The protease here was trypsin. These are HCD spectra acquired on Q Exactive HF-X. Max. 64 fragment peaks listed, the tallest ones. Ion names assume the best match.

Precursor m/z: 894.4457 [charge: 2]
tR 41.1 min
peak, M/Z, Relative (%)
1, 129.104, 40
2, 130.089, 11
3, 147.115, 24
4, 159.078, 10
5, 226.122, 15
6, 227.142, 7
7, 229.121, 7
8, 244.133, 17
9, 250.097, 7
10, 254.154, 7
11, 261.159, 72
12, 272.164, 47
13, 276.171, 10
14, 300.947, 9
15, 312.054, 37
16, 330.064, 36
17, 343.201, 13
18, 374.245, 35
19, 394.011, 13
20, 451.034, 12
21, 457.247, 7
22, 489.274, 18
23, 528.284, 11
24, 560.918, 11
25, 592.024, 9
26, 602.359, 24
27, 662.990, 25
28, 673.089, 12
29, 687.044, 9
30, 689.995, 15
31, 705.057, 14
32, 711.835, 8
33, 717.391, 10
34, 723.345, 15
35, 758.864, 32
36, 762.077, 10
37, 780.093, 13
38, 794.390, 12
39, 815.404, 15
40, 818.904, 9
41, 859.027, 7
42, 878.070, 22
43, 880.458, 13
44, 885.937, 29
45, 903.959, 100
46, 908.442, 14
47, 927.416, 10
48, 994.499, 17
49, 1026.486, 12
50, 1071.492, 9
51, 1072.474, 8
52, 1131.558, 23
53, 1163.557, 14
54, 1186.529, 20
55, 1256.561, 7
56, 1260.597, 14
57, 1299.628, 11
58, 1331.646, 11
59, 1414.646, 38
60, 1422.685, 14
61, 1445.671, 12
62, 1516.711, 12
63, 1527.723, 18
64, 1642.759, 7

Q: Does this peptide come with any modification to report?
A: Negative.

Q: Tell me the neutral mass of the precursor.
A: 1786.877 Da, which is the difference m/z − 1.00728 multiplied by 2.

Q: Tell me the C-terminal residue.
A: K (lysine).

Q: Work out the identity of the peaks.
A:
| m/z | ion |
|---|---|
| 129.104 | y1-H2O |
| 130.089 | y1-NH3 |
| 147.115 | y1 |
| 159.078 | b2 |
| 229.121 | internal DL |
| 244.133 | y2-NH3 |
| 254.154 | b3-H2O |
| 261.159 | y2 |
| 272.164 | b3 |
| 343.201 | b4 |
| 374.245 | y3 |
| 457.247 | b5 |
| 489.274 | y4 |
| 528.284 | b6 |
| 602.359 | y5 |
| 717.391 | y6 |
| 723.345 | y12++ |
| 758.864 | y13++ |
| 794.390 | b8 |
| 815.404 | y14++ |
| 880.458 | y7 |
| 885.937 | precursor-NH3++ |
| 908.442 | b9 |
| 994.499 | y8 |
| 1071.492 | b10 |
| 1131.558 | y9 |
| 1186.529 | b11 |
| 1260.597 | y10 |
| 1299.628 | b12 |
| 1331.646 | y11 |
| 1414.646 | b13 |
| 1445.671 | y12 |
| 1516.711 | y13 |
| 1527.723 | b14 |

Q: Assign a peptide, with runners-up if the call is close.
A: SAIANAEHNYDLDINK - confident, 99%

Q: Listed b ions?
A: b2, b3, b4, b5, b6, b8, b9, b10, b11, b12, b13 and b14.

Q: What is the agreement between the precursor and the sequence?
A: From the calculated m/z, 894.4316, an error of +15.8 ppm follows.

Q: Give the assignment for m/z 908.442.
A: That peak, m/z 908.442, is b9: the first 9 residues (SAIANAEHN), charge 1+.

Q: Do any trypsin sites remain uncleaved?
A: Missed cleavages: none.